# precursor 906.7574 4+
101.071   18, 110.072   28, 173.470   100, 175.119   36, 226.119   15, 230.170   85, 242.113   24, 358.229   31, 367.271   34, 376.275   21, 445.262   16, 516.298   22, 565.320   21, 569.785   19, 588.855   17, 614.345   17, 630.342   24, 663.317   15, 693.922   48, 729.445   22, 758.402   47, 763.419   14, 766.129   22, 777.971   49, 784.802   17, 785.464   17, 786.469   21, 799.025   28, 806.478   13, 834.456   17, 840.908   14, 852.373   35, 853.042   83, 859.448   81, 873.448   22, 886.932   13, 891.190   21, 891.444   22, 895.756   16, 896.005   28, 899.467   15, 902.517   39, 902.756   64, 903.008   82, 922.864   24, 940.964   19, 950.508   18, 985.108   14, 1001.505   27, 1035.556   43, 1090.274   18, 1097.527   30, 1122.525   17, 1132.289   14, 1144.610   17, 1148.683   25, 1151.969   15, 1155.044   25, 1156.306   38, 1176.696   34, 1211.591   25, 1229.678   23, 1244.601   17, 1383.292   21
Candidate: unidentified
Observed mass: 3623.000 Da

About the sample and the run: organism=Thermochaetoides thermophila. Conditions of this sample: strain: CGMCC 3.17990; material: mycelium; medium: CCM medium; time: 3 days growth; temperature: 30, 50 and 55 °C mixed in one TMT set; fraction: 3. Digestion enzyme: trypsin. The instrument was Q Exactive Plus, and the fragmentation method was HCD.